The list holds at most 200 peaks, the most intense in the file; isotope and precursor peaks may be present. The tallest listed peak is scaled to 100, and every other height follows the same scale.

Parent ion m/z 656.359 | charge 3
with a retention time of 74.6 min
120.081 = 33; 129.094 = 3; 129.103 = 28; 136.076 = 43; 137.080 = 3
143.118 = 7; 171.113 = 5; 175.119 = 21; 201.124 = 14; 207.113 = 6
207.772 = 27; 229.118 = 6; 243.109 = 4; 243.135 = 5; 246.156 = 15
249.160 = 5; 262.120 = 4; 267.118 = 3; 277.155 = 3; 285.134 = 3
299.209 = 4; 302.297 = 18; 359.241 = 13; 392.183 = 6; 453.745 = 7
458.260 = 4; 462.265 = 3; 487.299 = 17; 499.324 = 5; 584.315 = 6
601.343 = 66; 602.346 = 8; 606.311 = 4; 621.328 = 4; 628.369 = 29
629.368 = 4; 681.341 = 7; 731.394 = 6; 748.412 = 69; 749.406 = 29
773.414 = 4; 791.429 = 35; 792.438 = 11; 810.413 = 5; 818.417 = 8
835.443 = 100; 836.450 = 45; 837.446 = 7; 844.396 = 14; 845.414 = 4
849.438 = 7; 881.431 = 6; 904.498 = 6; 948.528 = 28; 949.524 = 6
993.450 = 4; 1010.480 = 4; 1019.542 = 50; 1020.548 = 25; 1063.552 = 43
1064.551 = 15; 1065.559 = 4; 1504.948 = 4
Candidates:
1. GLKSLEYLDLSFNQIAR | 99%
Mods: none
Molecular formula: C89H143N23O27
Calculated mass: 1966.0524 Da
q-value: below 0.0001
Protein's organism: Homo sapiens
Peak annotations:
120.081: imm. F
136.076: imm. Y
137.080: imm. Y M+1
143.118: a2
171.113: b2
175.119: y1
201.124: int SL
229.118: int LD
243.109: int NQ
243.135: int LE
246.156: y2
249.160: int YL-28
262.120: int FN
277.155: int YL
299.209: b3
359.241: y3
392.183: int YLD
458.260: int KSLE
487.299: y4
499.324: b5
584.315: y5-17
601.343: y5
602.346: y5 M+1
628.369: b6
629.368: b6 M+1
748.412: y6
773.414: b7-18
791.429: b7
792.438: b7 M+1
818.417: y7-17
835.443: y7
836.450: y7 M+1
837.446: y7 M+2
948.528: y8
949.524: y8 M+1
1019.542: b9
1020.548: b9 M+1
1063.552: y9
1064.551: y9 M+1
1065.559: y9 M+2
Another precursor seems to contribute: HFIPADYLESTEEFIR [z=3] - b2 285.134, b6 681.341, b7 844.396, y7 881.431, y8 1010.480

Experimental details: Source species: Homo sapiens. Sample conditions: material: sural nerve. Proteolysis: trypsin. Mass spectrometer Q Exactive HF, fragmentation HCD.